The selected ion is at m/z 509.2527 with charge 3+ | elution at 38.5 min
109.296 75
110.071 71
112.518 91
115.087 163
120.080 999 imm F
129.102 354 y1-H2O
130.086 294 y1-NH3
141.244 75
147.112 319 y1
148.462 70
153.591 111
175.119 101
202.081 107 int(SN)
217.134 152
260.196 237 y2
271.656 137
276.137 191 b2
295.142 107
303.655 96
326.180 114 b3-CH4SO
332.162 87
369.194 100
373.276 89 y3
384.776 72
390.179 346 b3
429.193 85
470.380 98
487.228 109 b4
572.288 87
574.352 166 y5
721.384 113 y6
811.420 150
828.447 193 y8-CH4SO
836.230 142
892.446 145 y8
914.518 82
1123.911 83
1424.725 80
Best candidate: M[Oxidation]KNPFGNM[Oxidation]SNILK, 0.99
Precursor mass error: -4.3 ppm
Matched intensity: 62%
Backbone bonds with an ion: 9 of 12
Protein match: Nucleoid-associated protein NITMOv2_0205 (ybaB, A0A0K2G6T8)
Taxon: Nitrospira moscoviensis

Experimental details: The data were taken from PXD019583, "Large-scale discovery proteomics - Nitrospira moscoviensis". Taxonomy: Nitrospira moscoviensis. Deep discovery proteomics of the nitrite-oxidizing bacterium Nitrospira moscoviensis grown on nitrite in a membrane bioreactor, to confirm expression of a genome-scale metabolic model. A soluble/whole-cell protein digest was split into 8 high pH reversed-phase fractions, and a membrane protein fraction was digested with five protease schemes; each was injected in duplicate. Conditions of this sample: run type: fraction series; strain: M-1; genome: NZ_CP011801.1; material: cells; medium: NOB mineral salts medium with nitrite; setting: membrane bioreactor, steady state; extract: soluble protein fraction, high pH reversed-phase fractionated; fraction: high pH fraction 7. Protein cleavage by trypsin. MS/MS acquired on Q Exactive.